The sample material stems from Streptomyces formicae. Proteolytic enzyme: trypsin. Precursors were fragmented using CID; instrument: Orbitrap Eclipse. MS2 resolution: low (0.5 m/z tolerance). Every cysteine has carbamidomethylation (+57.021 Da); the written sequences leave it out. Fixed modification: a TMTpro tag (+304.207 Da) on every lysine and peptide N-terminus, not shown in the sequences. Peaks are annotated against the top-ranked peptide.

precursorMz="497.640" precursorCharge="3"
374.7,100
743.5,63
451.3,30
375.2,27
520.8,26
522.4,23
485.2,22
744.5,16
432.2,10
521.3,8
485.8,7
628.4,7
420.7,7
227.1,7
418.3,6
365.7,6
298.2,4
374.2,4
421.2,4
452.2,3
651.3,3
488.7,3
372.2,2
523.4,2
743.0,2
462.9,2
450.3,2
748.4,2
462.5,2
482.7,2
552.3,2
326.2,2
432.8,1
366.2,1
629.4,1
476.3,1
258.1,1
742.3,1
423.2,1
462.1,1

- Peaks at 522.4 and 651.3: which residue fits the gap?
  A gap of 128.9 fits glutamate (E), residue mass 129.0.

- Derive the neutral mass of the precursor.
  1489.898 Da. Working: subtract the proton mass 1.00728 from the m/z, then multiply by 3.

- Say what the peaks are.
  {"y1 +K": 451.3, "y2 +A": 522.4, "y3 +E": 651.3, "y4++ +P": 374.7, "y5++ +D": 432.2, "y6++ +L": 488.7, "b1 +L": 418.3, "b3 +PL": 628.4, "b4 +D": 743.5, "b4++": 372.2, "b5++ +P": 420.7, "b6++ +E": 485.2, "b7++ +A": 520.8, "y4-H2O++": 365.7, "y1 isotope": 452.2, "y2 isotope": 523.4, "b3 isotope": 629.4, "b4 isotope": 744.5}

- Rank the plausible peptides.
  - LPLDPEAK (99%)